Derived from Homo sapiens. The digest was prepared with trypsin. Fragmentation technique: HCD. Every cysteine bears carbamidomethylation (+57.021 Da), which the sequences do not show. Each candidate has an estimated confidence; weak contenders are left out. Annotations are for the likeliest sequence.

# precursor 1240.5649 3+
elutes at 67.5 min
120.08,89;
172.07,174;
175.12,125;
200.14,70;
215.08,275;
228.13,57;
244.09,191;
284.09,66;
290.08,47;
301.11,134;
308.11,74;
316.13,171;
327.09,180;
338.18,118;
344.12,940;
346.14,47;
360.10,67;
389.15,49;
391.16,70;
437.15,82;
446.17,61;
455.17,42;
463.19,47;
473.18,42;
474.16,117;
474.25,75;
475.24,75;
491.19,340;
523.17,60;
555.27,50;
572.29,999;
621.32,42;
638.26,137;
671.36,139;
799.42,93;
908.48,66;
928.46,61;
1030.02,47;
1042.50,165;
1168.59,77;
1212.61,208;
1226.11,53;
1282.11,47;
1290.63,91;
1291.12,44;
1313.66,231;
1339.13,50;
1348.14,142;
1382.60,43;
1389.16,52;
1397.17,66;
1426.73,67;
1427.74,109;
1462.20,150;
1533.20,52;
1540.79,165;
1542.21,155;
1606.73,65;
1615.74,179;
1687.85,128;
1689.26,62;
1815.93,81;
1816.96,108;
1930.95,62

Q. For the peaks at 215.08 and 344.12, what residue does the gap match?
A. The difference is 129.04, which corresponds to glutamate (E), residue mass 129.04.

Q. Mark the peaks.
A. 175.12 -> y1, 338.18 -> y2, 475.24 -> y3, 572.29 -> y4, 671.36 -> y5, 799.42 -> y6, 928.46 -> y7, 1042.50 -> y8, 1212.61 -> y10, 1313.66 -> y11, 1426.73 -> y12, 1540.79 -> y13, 1687.85 -> y14, 908.48 -> y15(2+), 1030.02 -> y17(2+), 1397.17 -> y23(2+), 215.08 -> b2, 344.12 -> b3, 491.19 -> b4, 638.26 -> b5, 555.27 -> y4-NH3, 1339.13 -> y22-NH3(2+), 1533.20 -> y25-NH3(2+), 1606.73 -> y26-NH3(2+), 327.09 -> b3-NH3, 473.18 -> b4-H2O, 474.16 -> b4-NH3, 316.13 -> a3, 463.19 -> a4, 200.14 -> int NL-CO, 228.13 -> int NL, 244.09 -> int NE, 290.08 -> int CE, 308.11 -> int FC, 360.10 -> int DED, 389.15 -> int CEV, 391.16 -> int NEF, 437.15 -> int FCE, 455.17 -> int FFC, 523.17 -> int DEDY, 120.08 -> imm(F), 1427.74 -> y12 13C

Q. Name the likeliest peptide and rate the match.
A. [Carbamyl]-GNEFFCEVDEDYIQDKFNLTGLNEQVPHYR (confidence 99%)

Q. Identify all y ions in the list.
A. y1, y2, y3, y4, y5, y6, y7, y8, y10, y11, y12, y13, y14, y15, y17 and y23.